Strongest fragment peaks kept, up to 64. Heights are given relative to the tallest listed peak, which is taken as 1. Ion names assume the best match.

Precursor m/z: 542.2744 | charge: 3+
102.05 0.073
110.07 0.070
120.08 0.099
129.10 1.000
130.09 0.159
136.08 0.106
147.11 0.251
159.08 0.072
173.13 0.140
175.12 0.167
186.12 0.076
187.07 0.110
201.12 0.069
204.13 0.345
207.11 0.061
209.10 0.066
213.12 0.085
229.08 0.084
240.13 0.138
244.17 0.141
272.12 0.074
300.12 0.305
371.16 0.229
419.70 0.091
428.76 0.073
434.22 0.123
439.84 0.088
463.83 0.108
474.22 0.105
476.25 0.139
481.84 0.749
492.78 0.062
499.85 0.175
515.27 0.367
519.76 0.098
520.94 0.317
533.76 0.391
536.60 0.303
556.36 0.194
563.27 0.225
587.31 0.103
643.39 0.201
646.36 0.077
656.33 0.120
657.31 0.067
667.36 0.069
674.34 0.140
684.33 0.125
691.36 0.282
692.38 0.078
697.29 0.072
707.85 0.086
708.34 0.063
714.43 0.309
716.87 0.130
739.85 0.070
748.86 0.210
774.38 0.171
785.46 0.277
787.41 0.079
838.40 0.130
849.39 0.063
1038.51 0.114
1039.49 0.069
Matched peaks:
y1-H2O	129.10
y2	204.13
p-CH4SO³⁺	520.94
p-NH3³⁺	536.60
y6	691.36
y1	147.11
y5	563.27
y13²⁺	748.86
y1-NH3	130.09
b6	674.34
y8²⁺	476.25
b2-H2O	240.13
y7	838.40
y12²⁺	684.33
y4	434.22
b6-H2O	656.33
y9	1038.51
b4	474.22
b5	587.31
y9²⁺	519.76
y7²⁺	419.70
b7	787.41
y2-H2O	186.12
imm E	102.05
b13²⁺	739.85
b6-NH3	657.31
y4-NH3²⁺	209.10
Best candidate: KEESISLM(+15.99)KETEGK [99%]
Molecular formula: C67H117N17O27S
Precursor error: -0.7 ppm
Share of listed intensity explained: 47%
Backbone bonds with an ion: 11 of 13
Protein match: Structural maintenance of chromosomes protein 3 (SMC3, Q9UQE7)
Location: 172-185
Protein's organism: Homo sapiens
Residues whose order the peaks leave open: E3-S4, T11-E12

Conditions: Sample origin: Homo sapiens. Protease for the digest: trypsin. Method used for fragmentation: HCD.